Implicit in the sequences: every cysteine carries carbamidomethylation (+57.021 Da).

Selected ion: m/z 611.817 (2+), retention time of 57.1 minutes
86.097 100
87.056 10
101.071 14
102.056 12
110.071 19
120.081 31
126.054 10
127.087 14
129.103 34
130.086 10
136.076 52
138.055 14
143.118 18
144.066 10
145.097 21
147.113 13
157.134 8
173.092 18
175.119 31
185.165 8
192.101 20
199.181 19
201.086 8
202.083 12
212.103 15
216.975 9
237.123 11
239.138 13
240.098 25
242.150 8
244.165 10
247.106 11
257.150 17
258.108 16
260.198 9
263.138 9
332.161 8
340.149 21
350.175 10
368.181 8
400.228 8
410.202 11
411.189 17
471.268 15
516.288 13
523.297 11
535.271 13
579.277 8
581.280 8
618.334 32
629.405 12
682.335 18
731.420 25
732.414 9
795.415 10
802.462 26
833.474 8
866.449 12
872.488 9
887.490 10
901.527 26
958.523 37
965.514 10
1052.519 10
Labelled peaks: 175.119 y1 +R, 535.271 y5, 682.335 y6 +F, 795.415 y7 +L, 866.449 y8 +A, 965.514 y9 +V, 258.108 b2 +QE, 400.228 y4-CH4SO, 471.268 y5-CH4SO, 618.334 y6-CH4SO, 731.420 y7-CH4SO, 802.462 y8-CH4SO, 901.527 y9-CH4SO, 240.098 b2-H2O, 340.149 b3-NH3, 410.202 b4-H2O, 411.189 b4-NH3, 523.297 b5-H2O, 101.071 a1, 86.097 Imm-L/I, 102.056 Imm-E, 120.081 Imm-F
Proposed sequence: QEVALFAAAM[Oxidation]R - very strong
PTMs: oxidation on M10; Monoisotopic mass: 1221.6176 Da; Bond coverage: 6 of 10; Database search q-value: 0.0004; From protein: Acetoacetyl-CoA synthetase (AACS, Q86V21); Position in protein: 136-146; Precursor neutral mass: 1221.619 Da; Order not fixed by the main ion series: Q1-E2, A7-M10

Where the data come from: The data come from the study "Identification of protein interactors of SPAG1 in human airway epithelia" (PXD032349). Sample: Homo sapiens. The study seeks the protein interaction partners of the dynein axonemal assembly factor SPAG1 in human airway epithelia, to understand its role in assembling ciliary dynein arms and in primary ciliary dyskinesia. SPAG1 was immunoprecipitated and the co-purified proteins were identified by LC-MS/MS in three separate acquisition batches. The proteins had been digested by trypsin. Mass spectrometer Q Exactive HF, fragmentation HCD.